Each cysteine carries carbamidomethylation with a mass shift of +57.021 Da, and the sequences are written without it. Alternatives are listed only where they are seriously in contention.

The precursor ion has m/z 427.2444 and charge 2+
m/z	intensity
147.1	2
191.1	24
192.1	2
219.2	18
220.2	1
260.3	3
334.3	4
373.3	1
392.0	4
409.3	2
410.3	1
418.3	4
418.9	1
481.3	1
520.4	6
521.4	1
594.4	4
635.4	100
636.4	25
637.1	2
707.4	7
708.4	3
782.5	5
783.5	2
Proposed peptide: AFDFLIK
Chance of being right: 0.99
Modified residues: none | Formula: C43H64N8O10 | Precursor mass error: -0.3 ppm | Matched intensity: 96% | Backbone bonds with an ion: 6 of 6 | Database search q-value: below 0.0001 | Protein: chitin synthase (A0A8W8NUJ1) | Residues the ladder does not order: none
Fragment annotation: y5 = 635.4, y5+i = 636.4, a2 = 191.1, b2 = 219.2, b6 = 707.4, y4 = 520.4, y6 = 782.5, p-H2O²⁺ = 418.3, b5 = 594.4, b3 = 334.3, y6²⁺ = 392.0, y2 = 260.3, b6+i = 708.4, y1 = 147.1, y6+i = 783.5, y4+i = 521.4, y3 = 373.3, b4 = 481.3

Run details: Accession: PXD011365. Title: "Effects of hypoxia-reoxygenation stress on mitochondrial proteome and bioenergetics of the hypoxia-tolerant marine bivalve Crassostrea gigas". This sample is of Magallana gigas origin. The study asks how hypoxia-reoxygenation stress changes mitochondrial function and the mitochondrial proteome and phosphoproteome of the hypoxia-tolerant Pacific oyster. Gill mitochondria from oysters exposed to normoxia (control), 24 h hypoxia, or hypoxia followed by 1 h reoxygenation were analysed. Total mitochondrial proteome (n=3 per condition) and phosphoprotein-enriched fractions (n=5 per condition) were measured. The proteins had been digested by trypsin. Fragments were measured at unit resolution, so match them within 0.5 m/z.